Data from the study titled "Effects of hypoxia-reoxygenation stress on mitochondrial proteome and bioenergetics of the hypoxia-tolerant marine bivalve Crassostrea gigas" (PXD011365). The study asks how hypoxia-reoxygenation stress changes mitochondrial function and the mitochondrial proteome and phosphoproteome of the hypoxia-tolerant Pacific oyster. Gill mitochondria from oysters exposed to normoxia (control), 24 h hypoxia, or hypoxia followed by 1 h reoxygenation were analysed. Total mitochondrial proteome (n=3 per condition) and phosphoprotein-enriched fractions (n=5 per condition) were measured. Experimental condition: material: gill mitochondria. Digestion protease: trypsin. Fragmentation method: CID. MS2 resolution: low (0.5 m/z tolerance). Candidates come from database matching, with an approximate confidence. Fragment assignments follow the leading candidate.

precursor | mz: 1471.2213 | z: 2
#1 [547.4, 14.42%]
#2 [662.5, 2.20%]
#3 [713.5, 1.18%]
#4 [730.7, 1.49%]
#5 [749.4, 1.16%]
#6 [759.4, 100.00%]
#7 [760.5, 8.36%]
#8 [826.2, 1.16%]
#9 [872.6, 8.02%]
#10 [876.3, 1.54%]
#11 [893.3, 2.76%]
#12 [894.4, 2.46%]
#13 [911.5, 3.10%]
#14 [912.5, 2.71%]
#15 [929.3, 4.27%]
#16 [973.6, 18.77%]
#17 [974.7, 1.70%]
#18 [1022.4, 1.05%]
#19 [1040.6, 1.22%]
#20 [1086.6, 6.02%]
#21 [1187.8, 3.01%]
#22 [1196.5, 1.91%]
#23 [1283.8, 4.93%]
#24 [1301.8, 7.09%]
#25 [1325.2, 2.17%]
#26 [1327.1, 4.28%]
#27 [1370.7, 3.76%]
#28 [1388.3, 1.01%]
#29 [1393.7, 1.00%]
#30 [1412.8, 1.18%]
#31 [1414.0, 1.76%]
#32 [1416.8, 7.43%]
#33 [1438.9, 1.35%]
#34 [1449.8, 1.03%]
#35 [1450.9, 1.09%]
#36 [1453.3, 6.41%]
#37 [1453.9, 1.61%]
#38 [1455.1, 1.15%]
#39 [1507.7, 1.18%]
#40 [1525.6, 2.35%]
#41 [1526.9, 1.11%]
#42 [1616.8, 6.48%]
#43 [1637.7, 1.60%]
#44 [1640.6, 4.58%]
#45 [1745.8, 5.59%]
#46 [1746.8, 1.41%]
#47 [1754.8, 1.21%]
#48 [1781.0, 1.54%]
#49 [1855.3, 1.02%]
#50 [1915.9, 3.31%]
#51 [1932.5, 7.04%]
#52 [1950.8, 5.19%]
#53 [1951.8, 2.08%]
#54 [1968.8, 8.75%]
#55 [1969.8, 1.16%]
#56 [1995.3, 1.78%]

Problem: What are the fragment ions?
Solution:
y4: 547.4
y5: 662.5
y6: 759.4
y7: 872.6
y8: 973.6
y9: 1086.6
y10: 1187.8
y11: 1301.8
y12: 1416.8
y14: 1616.8
y15: 1745.8
y17: 1915.9
y24++: 1327.1
y25++: 1370.7
b9: 929.3
b15: 1525.6
b16: 1640.6
b17: 1754.8
b19: 1968.8
b9-H2O: 911.5
b19-H2O: 1950.8
y6 M+1: 760.5
y8 M+1: 974.7
y15 M+1: 1746.8
b19 M+1: 1969.8

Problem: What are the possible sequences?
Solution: NSSSGIGYYPGIESIDNTITIPDSWVR
Chance of being right: 99%